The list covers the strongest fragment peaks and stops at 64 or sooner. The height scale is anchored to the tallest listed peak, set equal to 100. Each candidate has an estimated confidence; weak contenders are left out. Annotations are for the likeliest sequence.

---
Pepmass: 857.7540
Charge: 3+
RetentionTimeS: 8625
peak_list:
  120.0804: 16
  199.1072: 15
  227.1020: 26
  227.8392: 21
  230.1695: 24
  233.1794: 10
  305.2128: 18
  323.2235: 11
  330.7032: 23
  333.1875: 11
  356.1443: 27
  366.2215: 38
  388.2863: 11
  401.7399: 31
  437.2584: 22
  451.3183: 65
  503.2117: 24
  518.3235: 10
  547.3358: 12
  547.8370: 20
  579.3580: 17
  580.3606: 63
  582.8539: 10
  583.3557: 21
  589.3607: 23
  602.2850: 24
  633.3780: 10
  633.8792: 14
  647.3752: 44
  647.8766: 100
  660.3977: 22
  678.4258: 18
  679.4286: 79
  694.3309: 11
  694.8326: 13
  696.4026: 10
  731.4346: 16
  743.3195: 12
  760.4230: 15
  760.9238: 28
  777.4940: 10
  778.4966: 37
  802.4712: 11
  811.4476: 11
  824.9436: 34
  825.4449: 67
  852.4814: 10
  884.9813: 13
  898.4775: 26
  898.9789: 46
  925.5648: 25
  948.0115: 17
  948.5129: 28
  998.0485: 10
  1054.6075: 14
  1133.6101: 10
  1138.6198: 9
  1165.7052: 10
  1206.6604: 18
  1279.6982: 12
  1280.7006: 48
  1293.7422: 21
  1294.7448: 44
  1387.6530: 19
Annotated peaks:
- 333.1875: y3
- 602.2850: y6
- 743.3195: y15²⁺
- 518.3235: b3
- 589.3607: b4
- 660.3977: b5
- 731.4346: b6
- 802.4712: b7
- 1387.6530: y15-H3PO4
- 694.3309: y15-H3PO4²⁺
- 305.2128: whole tag
- 694.8326: y15-H3PO4²⁺ M+1
Proposed peptide: (tmtpro)-AAAAAAAAAAAPPAPPEGAS(ph)PGDSAR [strong, 90%]
Chemical formula: C100[13C]7H173N30[15N]2O39P | Precursor error: -1.9 ppm | Intensity explained: 12% | Bonds covered: 8 of 25 | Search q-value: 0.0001 | Protein: Caskin-1 (CASKIN1, Q8WXD9) | Species: Homo sapiens | Residues whose order the peaks leave open: A1-A3, P12-S20, P21-D23, S24-R26

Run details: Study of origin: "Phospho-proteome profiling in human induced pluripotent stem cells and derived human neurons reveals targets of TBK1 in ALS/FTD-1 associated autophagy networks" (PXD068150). The material is from Homo sapiens. Recorded for this sample: method: TMTpro 18-plex, Orbitrap HCD MS2. The proteins underwent trypsin digestion. Method used for fragmentation: HCD.